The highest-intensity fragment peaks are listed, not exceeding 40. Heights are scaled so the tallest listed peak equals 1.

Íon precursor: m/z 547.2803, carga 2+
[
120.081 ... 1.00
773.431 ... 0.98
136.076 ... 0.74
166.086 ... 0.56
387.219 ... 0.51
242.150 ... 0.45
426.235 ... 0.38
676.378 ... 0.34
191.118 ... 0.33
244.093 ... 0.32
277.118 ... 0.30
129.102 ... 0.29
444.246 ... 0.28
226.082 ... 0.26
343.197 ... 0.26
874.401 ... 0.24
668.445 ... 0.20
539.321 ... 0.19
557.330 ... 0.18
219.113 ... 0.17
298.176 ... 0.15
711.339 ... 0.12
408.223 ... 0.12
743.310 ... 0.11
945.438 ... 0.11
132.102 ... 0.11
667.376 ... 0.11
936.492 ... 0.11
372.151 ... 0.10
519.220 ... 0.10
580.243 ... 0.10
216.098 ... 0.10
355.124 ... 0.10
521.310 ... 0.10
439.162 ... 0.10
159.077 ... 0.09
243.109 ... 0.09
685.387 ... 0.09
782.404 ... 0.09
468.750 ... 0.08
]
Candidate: IQTTIQNEF - almost certain, 99%
Mods: none | Chemical formula: C48H76N12O17 | Theoretical neutral mass: 1092.5451 Da | Explained intensity: 41% | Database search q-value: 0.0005 | Organism: Homo sapiens
Fragment matches: 120.081 (immonium F); 166.086 (y1); 242.150 (b2); 277.118 (y2-18); 343.197 (b3); 372.151 (internal QNE); 426.235 (b4-18); 444.246 (b4); 519.220 (y4-18); 539.321 (b5-18); 557.330 (b5); 667.376 (b6-18); 685.387 (b6); 782.404 (b7-17)

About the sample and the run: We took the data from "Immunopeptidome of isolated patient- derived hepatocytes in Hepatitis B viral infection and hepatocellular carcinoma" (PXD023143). This sample is of Homo sapiens origin. Conditions of this sample: extract: HLA-I bound peptides (immunoprecipitation). Proteolytic digestion was not part of the sample preparation. Precursors were fragmented using HCD; instrument: Orbitrap Fusion Lumos.